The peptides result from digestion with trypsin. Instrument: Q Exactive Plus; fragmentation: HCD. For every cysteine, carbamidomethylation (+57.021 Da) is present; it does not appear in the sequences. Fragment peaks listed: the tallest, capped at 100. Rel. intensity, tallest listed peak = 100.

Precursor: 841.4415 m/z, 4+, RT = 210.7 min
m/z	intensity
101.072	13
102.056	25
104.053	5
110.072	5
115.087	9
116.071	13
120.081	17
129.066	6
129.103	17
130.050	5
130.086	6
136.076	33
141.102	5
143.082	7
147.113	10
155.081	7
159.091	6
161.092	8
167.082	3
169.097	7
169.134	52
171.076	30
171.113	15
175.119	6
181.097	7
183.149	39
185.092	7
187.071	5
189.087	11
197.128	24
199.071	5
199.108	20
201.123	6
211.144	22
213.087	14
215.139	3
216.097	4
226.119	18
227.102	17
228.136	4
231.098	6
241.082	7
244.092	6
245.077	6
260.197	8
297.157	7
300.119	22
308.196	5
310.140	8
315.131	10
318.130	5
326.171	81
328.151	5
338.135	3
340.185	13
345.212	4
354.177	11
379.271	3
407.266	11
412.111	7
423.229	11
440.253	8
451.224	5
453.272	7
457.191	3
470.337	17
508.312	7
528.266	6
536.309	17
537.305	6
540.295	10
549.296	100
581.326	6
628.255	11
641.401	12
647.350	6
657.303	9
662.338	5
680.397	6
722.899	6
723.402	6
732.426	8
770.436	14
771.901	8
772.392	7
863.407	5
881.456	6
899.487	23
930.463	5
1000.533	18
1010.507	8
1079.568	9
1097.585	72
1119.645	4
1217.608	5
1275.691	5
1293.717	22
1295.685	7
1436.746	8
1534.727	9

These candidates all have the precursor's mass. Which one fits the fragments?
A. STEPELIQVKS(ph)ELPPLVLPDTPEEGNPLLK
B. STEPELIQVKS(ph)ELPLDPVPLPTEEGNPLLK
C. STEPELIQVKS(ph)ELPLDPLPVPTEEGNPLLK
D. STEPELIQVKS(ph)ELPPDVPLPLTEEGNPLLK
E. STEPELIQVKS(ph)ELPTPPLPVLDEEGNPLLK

Select C (STEPELIQVKS(ph)ELPLDPLPVPTEEGNPLLK).

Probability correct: 98%
Matched peaks:
m/z 147.113: y1+
m/z 260.197: y2+
m/z 470.337: y4+
m/z 641.401: y6+
m/z 770.436: y7+
m/z 899.487: y8+
m/z 1000.533: y9+
m/z 1097.585: y10+
m/z 549.296: y10++
m/z 1293.717: y12+
m/z 647.350: y12++
m/z 189.087: b2+
m/z 318.130: b3+
m/z 657.303: b6+
m/z 1534.727: b13+
m/z 930.463: b16++
m/z 129.103: y1-H2O+
m/z 130.086: y1-NH3+
m/z 881.456: y8-H2O+
m/z 1079.568: y10-H2O+
m/z 540.295: y10-H2O++
m/z 1275.691: y12-H2O+
m/z 171.076: b2-H2O+
m/z 300.119: b3-H2O+
m/z 662.338: b12-H3PO4++
m/z 1436.746: b13-H3PO4+
m/z 161.092: a2+
m/z 308.196: internal PLP
m/z 310.140: internal TEP-H2O
m/z 326.171: internal PLD
m/z 328.151: internal TEP
m/z 340.185: internal PEL
m/z 407.266: internal PLPV
m/z 453.272: internal PELI
m/z 457.191: internal TEPE
m/z 536.309: internal PLDPL
m/z 628.255: internal PTEEGN
m/z 680.397: internal PELIQV
m/z 101.072: Q immonium
m/z 102.056: E immonium